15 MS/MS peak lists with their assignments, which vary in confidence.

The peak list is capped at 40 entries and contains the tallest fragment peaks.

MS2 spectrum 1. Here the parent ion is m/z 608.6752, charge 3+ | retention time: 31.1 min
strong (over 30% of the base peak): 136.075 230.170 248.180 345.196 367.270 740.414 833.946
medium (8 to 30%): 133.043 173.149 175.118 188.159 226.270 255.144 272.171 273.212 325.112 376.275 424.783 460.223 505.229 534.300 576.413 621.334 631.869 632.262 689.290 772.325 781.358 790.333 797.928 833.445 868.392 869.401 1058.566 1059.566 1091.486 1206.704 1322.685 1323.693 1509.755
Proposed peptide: [TMT6plex]-N[Deamidated]C[Carbamidomethyl]LSAAEDK[TMT6plex]K[TMT6plex] [secure]
Assignments:
imm(C(cam)): 133.04
intact tag: 230.17
b1: 345.20
y2++: 367.27
y1: 376.28
y3++: 424.78
b2: 505.23
y9++: 740.41
b8: 1091.49
y7: 1206.70

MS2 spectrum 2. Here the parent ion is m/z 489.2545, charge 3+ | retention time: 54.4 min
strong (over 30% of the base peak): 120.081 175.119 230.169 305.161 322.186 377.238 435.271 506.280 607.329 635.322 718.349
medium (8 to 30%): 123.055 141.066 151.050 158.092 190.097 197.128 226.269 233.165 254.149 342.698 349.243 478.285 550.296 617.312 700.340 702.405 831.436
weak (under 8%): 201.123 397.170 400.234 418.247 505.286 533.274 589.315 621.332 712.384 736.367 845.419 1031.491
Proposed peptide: [TMT6plex]-FEELN[Ammonia-loss]ADLFR [favoured]
Assignments:
imm(F): 120.08
y1-NH3: 158.09
y1: 175.12
intact tag: 230.17
y2-NH3: 305.16
y2: 322.19
a1: 349.24
b1: 377.24
internal-LN[Ammonia-loss]AD: 397.17
y3-NH3: 418.25
y3: 435.27
a2: 478.29
b2: 506.28
y4-NH3: 533.27
y4: 550.30
a3: 607.33
b3-H2O: 617.31
y5: 621.33
b3: 635.32
y6-H2O: 700.34
y6: 718.35
y7: 831.44
b5: 845.42
b7: 1031.49

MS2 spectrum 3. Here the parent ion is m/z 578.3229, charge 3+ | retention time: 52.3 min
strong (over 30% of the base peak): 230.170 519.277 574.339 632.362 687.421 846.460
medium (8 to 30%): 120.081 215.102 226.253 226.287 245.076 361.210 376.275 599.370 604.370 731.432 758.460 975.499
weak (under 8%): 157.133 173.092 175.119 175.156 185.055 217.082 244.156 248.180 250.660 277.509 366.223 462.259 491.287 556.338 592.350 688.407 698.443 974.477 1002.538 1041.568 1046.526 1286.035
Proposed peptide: [TMT6plex]-MTGLVDEAIDT[Dehydrated]K[TMT6plex] [favoured]; [TMT6plex]-MTGLVDEAID[Dehydrated]TK[TMT6plex] [outside chance]
Assignments under the best match:
internal-VD: 215.10
internal-DE-CO: 217.08
intact tag: 230.17
internal-DE: 245.08
b1: 361.21
y1: 376.28
b2: 462.26
a3: 491.29
b3: 519.28
y3: 574.34
a4: 604.37
b4: 632.36
y4: 687.42
b5: 731.43
y5: 758.46
b6: 846.46
b7: 975.50

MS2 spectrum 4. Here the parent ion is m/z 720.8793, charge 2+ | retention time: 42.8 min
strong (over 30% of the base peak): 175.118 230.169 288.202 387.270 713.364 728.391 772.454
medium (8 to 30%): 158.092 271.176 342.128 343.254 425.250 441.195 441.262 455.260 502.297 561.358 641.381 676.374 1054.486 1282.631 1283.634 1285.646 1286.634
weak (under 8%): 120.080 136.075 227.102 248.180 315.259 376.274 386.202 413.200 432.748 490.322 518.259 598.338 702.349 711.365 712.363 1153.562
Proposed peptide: [TMT6plex]-LN[Ammonia-loss]GTDPEDVIR [favoured]
Assignments:
y1-NH3: 158.09
y1: 175.12
internal-PE: 227.10
intact tag: 230.17
y2-NH3: 271.18
y2: 288.20
a1: 315.26
internal-DPE: 342.13
b1: 343.25
y3: 387.27
internal-PEDV: 441.20
y4: 502.30
b4: 598.34
y6-NH3: 711.37
prec-NH3++: 712.36
b5: 713.36
y6: 728.39
b8: 1054.49
b9: 1153.56

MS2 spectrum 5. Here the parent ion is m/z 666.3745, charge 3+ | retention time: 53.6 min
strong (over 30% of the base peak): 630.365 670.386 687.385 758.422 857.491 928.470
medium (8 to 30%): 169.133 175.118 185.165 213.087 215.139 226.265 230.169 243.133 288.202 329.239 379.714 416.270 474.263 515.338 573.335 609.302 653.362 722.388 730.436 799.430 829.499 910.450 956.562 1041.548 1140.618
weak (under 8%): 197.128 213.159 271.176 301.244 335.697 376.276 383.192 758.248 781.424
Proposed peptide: [TMT6plex]-VSVN[Deamidated]GAVVLEEPVGELR [secure]
Assignments:
internal-PV-CO: 169.13
y1: 175.12
internal-VL-CO: 185.17
internal-PV: 197.13
internal-VL: 213.16
internal-LE-CO: 215.14
intact tag: 230.17
internal-LE: 243.13
y2-NH3: 271.18
y2: 288.20
a1: 301.24
b1: 329.24
y6++: 335.70
internal-EPVG: 383.19
b2: 416.27
y4: 474.26
b3: 515.34
y5: 573.34
b4: 630.37
y6-NH3: 653.36
y6: 670.39
b5: 687.39
b6: 758.42
y7-H2O: 781.42
y7: 799.43
a7: 829.50
b7: 857.49
y8: 928.47
b8: 956.56
y9: 1041.55
y10: 1140.62

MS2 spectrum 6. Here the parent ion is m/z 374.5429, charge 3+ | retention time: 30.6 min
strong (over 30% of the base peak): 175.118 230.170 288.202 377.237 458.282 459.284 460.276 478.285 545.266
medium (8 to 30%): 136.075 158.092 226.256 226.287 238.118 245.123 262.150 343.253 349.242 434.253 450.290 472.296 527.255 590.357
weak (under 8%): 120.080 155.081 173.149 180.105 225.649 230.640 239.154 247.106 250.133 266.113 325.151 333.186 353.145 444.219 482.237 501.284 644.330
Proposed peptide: [TMT6plex]-FTVET[Dehydrated]ASR [favoured]; [TMT6plex]-FTVE[Dehydrated]TASR [outside chance]
Assignments under the best match:
imm(F): 120.08
internal-T[Dehydrated]A: 155.08
y1-NH3: 158.09
y1: 175.12
intact tag: 230.17
y2-NH3: 245.12
y2: 262.15
y3: 333.19
a1: 349.24
b1: 377.24
a2: 450.29
b2-H2O: 460.28
b2: 478.29
y5-H2O: 527.26
y5: 545.27
y6: 644.33

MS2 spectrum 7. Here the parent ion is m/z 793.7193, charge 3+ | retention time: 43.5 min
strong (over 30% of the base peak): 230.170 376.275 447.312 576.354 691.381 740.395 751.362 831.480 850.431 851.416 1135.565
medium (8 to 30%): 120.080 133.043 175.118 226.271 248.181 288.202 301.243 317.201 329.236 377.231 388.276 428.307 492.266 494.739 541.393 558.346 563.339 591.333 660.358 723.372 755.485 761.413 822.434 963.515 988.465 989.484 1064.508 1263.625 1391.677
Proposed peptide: [TMT6plex]-FS[Formyl]VC[Carbamidomethyl]VLGDQQHC[Carbamidomethyl]DEAK[TMT6plex] [probable]
Assignments:
imm(F): 120.08
imm(C(cam)): 133.04
intact tag: 230.17
y1: 376.28
y2: 447.31
b2: 492.27
y6++: 494.74
y3-H2O: 558.35
a3: 563.34
y3: 576.35
b3: 591.33
y4: 691.38
a4: 723.37
b4: 751.36
a5: 822.43
b5: 850.43
y5: 851.42
b6: 963.52
y6: 988.47
b8: 1135.57
b9: 1263.63
b10: 1391.68

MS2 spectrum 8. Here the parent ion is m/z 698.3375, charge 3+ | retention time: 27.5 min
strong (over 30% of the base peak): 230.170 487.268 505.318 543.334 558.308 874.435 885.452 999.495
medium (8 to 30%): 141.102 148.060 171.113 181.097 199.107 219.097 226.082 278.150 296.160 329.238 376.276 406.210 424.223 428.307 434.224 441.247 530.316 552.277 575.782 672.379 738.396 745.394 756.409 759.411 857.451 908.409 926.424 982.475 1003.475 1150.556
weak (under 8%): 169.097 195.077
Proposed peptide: no peptide assigned

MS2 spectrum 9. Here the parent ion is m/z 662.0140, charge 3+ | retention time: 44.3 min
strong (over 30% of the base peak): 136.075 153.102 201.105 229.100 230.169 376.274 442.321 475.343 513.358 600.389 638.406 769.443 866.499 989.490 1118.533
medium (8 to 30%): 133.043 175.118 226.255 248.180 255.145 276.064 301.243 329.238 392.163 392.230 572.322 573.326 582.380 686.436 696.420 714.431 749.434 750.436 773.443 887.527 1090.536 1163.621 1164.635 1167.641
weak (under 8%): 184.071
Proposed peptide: [TMT6plex]-VLASNC[Carbamidomethyl]DEPMYVK[TMT6plex] [secure]
Assignments:
imm(C(cam)): 133.04
imm(Y): 136.08
internal-PM-CO: 201.11
internal-PM: 229.10
intact tag: 230.17
internal-C[Carbamidomethyl]D: 276.06
a1: 301.24
b1: 329.24
y1: 376.27
internal-PMY: 392.16
b2: 442.32
y2: 475.34
b3: 513.36
b4-H2O: 582.38
b4: 600.39
y3: 638.41
a5: 686.44
b5-H2O: 696.42
b5: 714.43
y4: 769.44
y5: 866.50
b7: 989.49
a8: 1090.54
b8: 1118.53

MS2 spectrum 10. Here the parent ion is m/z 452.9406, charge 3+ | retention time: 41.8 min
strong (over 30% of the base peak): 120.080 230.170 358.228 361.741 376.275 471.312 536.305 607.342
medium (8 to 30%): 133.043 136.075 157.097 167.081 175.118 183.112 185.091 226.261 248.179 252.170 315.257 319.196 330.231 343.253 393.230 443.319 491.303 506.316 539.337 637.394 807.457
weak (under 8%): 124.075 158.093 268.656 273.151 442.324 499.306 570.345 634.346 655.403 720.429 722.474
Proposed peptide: [TMT6plex]-QLPS[Dehydrated]LAC[Carbamidomethyl]K[TMT6plex] [favoured]
Assignments:
imm(C(cam)): 133.04
internal-PS[Dehydrated]: 167.08
internal-S[Dehydrated]L: 183.11
intact tag: 230.17
y2++: 268.66
a1: 330.23
b1: 358.23
y1: 376.28
a2: 443.32
b2: 471.31
y2: 536.31
y3: 607.34
y4: 720.43

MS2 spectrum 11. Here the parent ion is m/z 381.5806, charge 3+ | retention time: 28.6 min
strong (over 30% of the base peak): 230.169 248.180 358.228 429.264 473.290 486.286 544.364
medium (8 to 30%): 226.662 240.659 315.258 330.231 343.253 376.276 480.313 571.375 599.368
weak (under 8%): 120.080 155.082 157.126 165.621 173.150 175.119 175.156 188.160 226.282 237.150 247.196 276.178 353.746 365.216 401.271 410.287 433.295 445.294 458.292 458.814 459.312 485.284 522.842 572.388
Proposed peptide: [TMT6plex]-QAGLVS[Dehydrated]K[TMT6plex] [probable]
Assignments:
intact tag: 230.17
a1: 330.23
b1: 358.23
y1: 376.28
a2: 401.27
b2: 429.26
y2: 445.29
a3: 458.29
b3: 486.29
y3: 544.36
a4: 571.38
b4: 599.37

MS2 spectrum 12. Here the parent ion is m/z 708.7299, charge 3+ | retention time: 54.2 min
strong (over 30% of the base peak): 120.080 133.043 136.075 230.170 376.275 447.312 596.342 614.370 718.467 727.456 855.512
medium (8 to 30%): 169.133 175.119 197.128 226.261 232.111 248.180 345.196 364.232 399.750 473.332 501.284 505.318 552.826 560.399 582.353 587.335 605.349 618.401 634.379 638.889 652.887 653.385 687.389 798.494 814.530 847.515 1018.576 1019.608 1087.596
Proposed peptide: [TMT6plex]-N[Deamidated]GVIIAGYC[Carbamidomethyl]VEGTLAK[TMT6plex] [secure]
Assignments:
imm(C(cam)): 133.04
imm(Y): 136.08
intact tag: 230.17
b1: 345.20
y1: 376.28
y2: 447.31
b3: 501.28
y3: 560.40
b4: 614.37
y5: 718.47
b5: 727.46
b6: 798.49
y6: 847.52
b7: 855.51
b8: 1018.58

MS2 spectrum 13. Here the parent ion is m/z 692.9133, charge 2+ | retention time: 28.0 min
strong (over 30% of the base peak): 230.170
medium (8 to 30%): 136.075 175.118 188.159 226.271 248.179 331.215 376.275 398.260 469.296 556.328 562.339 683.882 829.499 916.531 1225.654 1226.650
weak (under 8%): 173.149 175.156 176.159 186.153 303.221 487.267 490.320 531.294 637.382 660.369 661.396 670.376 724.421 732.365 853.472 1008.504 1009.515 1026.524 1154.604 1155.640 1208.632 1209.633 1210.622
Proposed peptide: [TMT6plex]-PAASPAVGEK[TMT6plex] [secure]
Assignments:
intact tag: 230.17
y1: 376.28
b2: 398.26
b3: 469.30
b4: 556.33
y3: 562.34
b6: 724.42
y6: 829.50
y7: 916.53

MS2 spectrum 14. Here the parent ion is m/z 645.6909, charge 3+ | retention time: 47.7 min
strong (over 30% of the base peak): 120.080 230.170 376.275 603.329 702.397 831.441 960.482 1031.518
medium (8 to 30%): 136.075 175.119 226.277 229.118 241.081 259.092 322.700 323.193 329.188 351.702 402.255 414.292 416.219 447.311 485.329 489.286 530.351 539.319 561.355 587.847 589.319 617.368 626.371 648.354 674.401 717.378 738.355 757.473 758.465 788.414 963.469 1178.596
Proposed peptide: [TMT6plex]-TASNVEEAFINT[Dehydrated]AK[TMT6plex] [probable]
Assignments:
imm(F): 120.08
internal-VE: 229.12
intact tag: 230.17
internal-EE-H2O: 241.08
internal-EE: 259.09
y4++: 322.70
y1: 376.28
b2: 402.26
y2: 447.31
b3: 489.29
y3: 530.35
b4: 603.33
a5: 674.40
b5: 702.40
y5: 757.47
b6: 831.44
b7: 960.48
b8: 1031.52
b9: 1178.60

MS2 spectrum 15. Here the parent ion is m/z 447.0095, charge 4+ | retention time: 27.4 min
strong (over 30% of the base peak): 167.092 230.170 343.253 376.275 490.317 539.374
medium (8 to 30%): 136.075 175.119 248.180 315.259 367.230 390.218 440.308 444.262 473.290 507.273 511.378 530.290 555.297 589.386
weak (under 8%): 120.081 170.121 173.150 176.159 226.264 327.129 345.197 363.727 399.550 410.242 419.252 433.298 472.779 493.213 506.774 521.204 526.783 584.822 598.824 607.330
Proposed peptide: [TMT6plex]-IPVH[Carbamidomethyl]PNDHVNK[TMT6plex] [favoured]
Assignments:
intact tag: 230.17
a1: 315.26
internal-PND: 327.13
b1: 343.25
y4++: 363.73
b4++: 367.23
y1: 376.28
b8+++: 399.55
b2: 440.31
b6++: 472.78
y2-NH3: 473.29
y2: 490.32
a3: 511.38
y7++: 526.78
b7++: 530.29
b3: 539.37
y3: 589.39
b8++: 598.82

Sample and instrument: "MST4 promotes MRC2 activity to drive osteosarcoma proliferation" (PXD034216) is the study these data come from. Material from Homo sapiens was analysed. Conditions of this sample: strain: SaOS-2; material: osteosarcoma cells; tmt mix: MST4 overexpression and empty vector control, three replicates each. The proteins underwent trypsin digestion. How were the spectra acquired? On Orbitrap Fusion, using HCD.